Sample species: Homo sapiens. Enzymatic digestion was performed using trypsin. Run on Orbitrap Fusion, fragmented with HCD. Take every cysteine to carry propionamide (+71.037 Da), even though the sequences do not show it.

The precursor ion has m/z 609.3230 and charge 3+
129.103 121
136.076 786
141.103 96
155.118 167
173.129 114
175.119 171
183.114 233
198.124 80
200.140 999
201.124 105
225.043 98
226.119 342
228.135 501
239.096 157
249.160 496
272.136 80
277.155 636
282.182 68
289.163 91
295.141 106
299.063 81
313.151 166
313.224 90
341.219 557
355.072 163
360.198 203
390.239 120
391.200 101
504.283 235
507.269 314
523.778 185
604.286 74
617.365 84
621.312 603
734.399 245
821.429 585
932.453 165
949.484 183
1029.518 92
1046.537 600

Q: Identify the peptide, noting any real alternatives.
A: NLLYIYPQSLNFANR (confidence 0.90)

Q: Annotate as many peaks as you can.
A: 136.076 -> imm Y, 173.129 -> int(SL-CO), 175.119 -> y1, 183.114 -> int(SL-H2O), 198.124 -> int(PQ-CO), 200.140 -> a2, 201.124 -> int(SL), 226.119 -> int(PQ), 228.135 -> b2, 249.160 -> int(LY-CO), 272.136 -> y2-NH3, 277.155 -> int(LY), 289.163 -> y2, 295.141 -> int(PQS-H2O), 313.151 -> int(PQS), 313.224 -> a3, 341.219 -> b3, 360.198 -> y3, 390.239 -> int(LLY), 504.283 -> b4, 507.269 -> y4, 523.778 -> y9++, 604.286 -> y5-NH3, 617.365 -> b5, 621.312 -> y5, 734.399 -> y6, 821.429 -> y7, 932.453 -> y8-NH3, 949.484 -> y8, 1029.518 -> y9-NH3, 1046.537 -> y9

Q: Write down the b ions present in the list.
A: b2, b3, b4 and b5.

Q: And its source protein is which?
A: Dedicator of cytokinesis protein 7 (DOCK7, Q96N67), residues 562 to 576.

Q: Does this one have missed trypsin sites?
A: It has none.